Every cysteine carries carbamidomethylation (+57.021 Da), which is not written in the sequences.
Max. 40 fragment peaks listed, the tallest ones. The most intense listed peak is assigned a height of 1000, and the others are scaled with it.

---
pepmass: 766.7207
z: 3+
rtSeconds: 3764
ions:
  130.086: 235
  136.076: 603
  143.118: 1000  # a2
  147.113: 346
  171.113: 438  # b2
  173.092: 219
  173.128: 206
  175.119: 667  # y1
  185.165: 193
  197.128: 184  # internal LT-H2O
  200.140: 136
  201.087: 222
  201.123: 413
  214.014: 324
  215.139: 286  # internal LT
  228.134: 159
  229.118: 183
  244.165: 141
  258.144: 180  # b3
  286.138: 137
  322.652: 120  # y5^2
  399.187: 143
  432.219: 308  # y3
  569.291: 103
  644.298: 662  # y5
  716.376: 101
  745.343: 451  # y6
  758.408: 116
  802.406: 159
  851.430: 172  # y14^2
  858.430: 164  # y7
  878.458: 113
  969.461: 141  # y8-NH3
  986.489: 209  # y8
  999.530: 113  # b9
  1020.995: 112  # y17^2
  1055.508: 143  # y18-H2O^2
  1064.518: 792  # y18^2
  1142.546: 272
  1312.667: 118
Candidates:
* AVSN(-nh3)EIVRFPTDQLTPDQER (likely)
Neutral mass: 2297.140 Da

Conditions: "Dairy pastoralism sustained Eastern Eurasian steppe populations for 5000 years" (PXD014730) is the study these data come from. The sample analysed here came from Homo sapiens. Recorded for this sample: material: dental calculus; extract: demineralized, SP3 protein extraction. enzyme=trypsin. Note that the instrument was Q Exactive.